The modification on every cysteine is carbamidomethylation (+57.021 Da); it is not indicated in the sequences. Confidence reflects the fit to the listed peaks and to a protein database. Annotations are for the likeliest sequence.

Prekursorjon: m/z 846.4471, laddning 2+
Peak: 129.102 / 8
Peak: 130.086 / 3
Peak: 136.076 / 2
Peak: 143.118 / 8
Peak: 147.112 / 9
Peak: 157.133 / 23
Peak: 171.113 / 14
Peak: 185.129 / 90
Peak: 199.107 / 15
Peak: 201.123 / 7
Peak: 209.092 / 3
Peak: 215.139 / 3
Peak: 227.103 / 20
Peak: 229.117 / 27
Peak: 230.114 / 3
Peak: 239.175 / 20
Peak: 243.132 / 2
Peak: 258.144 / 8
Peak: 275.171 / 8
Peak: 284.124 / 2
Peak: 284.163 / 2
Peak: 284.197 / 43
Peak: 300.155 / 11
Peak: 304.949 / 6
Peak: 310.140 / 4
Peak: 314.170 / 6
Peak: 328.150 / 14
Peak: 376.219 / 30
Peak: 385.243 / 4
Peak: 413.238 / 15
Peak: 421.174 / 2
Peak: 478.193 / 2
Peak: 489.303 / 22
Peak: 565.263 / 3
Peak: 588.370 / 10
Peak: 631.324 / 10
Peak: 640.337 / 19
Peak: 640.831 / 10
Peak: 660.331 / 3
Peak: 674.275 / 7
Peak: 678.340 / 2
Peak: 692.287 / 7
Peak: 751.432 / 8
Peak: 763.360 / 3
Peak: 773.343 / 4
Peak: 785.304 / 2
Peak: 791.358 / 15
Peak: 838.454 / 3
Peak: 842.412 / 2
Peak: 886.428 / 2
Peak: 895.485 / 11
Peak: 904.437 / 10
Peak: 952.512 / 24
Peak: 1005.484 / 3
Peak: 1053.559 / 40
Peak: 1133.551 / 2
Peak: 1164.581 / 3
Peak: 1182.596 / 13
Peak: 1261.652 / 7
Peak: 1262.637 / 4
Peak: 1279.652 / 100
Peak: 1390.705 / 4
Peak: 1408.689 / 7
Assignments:
147.112,y1
275.171,y2
376.219,y3
489.303,y4
588.370,y5
751.432,y6
838.454,y7
895.485,y8
952.512,y9
1053.559,y10
1182.596,y11
1279.652,y12
640.337,y12^2
1408.689,y13
185.129,b2
284.197,b3
413.238,b4
129.102,y1-H2O
130.086,y1-NH3
258.144,y2-NH3
1164.581,y11-H2O
1261.652,y12-H2O
1262.637,y12-NH3
631.324,y12-H2O^2
157.133,a2
385.243,a4
143.118,int AV-CO
171.113,int AV
199.107,int EP-CO
201.123,int VE-CO
209.092,int EP-H2O
215.139,int IT
227.103,int EP
229.117,int VE
230.114,int TQ
300.155,int AVE
310.140,int PET-H2O
328.150,int PET
136.076,immonium Y
Best hit: IAVEPETGGSYVITQK
How sure: 99%
Other candidates: none
Modifications: none | Precursor error: +1.1 ppm | Bonds covered: 14 of 15 | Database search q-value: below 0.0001 | Organism: Dreissena polymorpha | Residues whose order the peaks leave open: I1-A2

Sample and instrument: The sample derives from Dreissena polymorpha. Protein cleavage by trypsin. These spectra were measured on Q Exactive.